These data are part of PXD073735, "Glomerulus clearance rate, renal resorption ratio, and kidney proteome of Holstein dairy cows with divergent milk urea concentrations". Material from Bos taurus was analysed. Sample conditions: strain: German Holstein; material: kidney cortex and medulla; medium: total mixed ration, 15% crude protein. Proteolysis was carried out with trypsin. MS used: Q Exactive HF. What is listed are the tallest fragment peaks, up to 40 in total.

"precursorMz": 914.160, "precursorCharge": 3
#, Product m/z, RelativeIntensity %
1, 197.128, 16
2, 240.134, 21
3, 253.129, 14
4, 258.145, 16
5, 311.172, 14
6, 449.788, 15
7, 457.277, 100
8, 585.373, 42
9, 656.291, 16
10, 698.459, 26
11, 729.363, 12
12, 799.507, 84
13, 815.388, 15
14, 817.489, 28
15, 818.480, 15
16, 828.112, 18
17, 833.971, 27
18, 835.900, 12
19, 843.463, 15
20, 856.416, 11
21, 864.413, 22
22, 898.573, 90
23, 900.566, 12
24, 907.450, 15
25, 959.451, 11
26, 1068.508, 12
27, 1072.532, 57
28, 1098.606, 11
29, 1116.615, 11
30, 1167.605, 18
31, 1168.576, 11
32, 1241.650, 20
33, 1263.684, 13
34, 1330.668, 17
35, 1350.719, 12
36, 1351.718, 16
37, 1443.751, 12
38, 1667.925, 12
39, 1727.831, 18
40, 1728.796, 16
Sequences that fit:
  KEPVFNDELPACILCGIVTIKPNVK (confidence 0.90)
Formula: C124H206N30O35S2 | Theoretical neutral mass: 2739.4703 Da | Share of listed intensity explained: 55% | Bond coverage: 8 of 24 | Protein: Flavin-containing monooxygenase 3 (FMO3, Q8HYJ9) | Residues: 280-304 | Taxon: Bos taurus
Fragment assignments: int(PV) 197.13, b2-H2O 240.13, b2 258.15, int(PNV) 311.17, y8++ 449.79, y4 457.28, y5 585.37, y6 698.46, y7 799.51, b16-H2O++ 856.42, y8 898.57, b8 959.45, b9 1072.53